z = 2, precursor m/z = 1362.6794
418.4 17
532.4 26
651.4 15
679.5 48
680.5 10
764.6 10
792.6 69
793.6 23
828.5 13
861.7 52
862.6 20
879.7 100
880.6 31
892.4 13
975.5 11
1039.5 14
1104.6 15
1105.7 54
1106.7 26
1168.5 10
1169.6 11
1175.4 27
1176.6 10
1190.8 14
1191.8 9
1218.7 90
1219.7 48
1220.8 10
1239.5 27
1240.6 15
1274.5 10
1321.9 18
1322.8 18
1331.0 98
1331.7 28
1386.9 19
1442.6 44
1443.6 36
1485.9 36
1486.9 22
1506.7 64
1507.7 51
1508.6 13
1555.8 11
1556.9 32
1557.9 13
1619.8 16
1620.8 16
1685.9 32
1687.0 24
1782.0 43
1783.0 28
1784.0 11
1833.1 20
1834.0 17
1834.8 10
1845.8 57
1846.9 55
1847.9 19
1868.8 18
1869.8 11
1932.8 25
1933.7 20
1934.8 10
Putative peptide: (itraq8)-LNFLSPELPAVAEFSTNETM(ox)GH
Confidence: 0.90
Alternatives: (itraq8)-LNFLSPELPAVAEFSTNETMGH(ox) (0.05)
Localization is not certain.
Modified residues: an iTRAQ 8-plex tag on the N-terminus and oxidation on M20 | Formula: C114[13C]7H186N29[15N]O39S | Calculated mass: 2723.3419 Da | Intensity explained: 69% | Bond coverage: 12 of 21 | From protein: Trifunctional enzyme subunit beta, mitochondrial (Hadhb, Q60587) | Position in protein: 205-226 | Measured neutral mass: 2723.344 Da
Assignments for the first candidate:
m/z 418.4: b1
m/z 532.4: b2
m/z 651.4: a3
m/z 679.5: b3
m/z 680.5: b3 isotope
m/z 764.6: a4
m/z 792.6: b4
m/z 793.6: b4 isotope
m/z 861.7: b5-H2O
m/z 879.7: b5
m/z 880.6: b5 isotope
m/z 892.4: y8
m/z 1039.5: y9
m/z 1105.7: b7
m/z 1106.7: b7 isotope
m/z 1168.5: y10
m/z 1190.8: a8
m/z 1218.7: b8
m/z 1219.7: b8 isotope
m/z 1239.5: y11
m/z 1240.6: y11 isotope
m/z 1386.9: b10
m/z 1485.9: b11
m/z 1486.9: b11 isotope
m/z 1506.7: y14
m/z 1507.7: y14 isotope
m/z 1556.9: b12
m/z 1557.9: b12 isotope
m/z 1619.8: y15
m/z 1620.8: y15 isotope
m/z 1685.9: b13
m/z 1687.0: b13 isotope
m/z 1833.1: b14
m/z 1834.0: b14 isotope
m/z 1845.8: y17
m/z 1846.9: y17 isotope
m/z 1932.8: y18
m/z 1933.7: y18 isotope

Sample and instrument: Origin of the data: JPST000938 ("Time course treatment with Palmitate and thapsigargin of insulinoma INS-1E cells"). This one is from Rattus rattus. Experimental condition: material: INS-1E insulinoma cells; strain: INS-1E. Peptides were generated by digestion with trypsin. The measurements used LTQ Orbitrap Velos as the mass spectrometer and CID for fragmentation. The fragment scans are low resolution (about ±0.5 m/z).